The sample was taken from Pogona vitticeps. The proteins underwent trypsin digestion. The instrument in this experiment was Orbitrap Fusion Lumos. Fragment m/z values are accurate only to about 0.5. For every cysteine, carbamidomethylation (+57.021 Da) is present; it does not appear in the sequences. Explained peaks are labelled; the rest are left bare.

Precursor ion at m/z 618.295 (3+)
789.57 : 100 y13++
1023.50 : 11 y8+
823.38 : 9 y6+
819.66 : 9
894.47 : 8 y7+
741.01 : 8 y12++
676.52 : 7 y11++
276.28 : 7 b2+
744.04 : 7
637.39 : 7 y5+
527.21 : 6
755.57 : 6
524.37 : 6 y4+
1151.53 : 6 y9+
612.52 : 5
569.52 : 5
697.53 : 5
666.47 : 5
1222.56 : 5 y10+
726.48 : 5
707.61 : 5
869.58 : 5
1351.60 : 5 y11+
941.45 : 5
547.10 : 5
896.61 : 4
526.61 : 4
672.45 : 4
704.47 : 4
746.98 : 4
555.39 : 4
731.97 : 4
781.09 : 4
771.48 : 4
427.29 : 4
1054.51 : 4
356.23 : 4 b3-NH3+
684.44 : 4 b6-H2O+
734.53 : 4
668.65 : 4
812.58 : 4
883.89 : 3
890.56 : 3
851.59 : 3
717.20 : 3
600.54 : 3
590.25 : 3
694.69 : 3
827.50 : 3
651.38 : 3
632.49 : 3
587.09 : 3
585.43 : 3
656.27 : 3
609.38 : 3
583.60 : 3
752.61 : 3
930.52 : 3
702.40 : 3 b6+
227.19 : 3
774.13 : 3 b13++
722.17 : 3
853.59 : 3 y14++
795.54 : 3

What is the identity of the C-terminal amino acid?
K, that is, lysine.

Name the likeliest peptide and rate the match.
FKPEEAKEAWLCGCK, near certain, 99%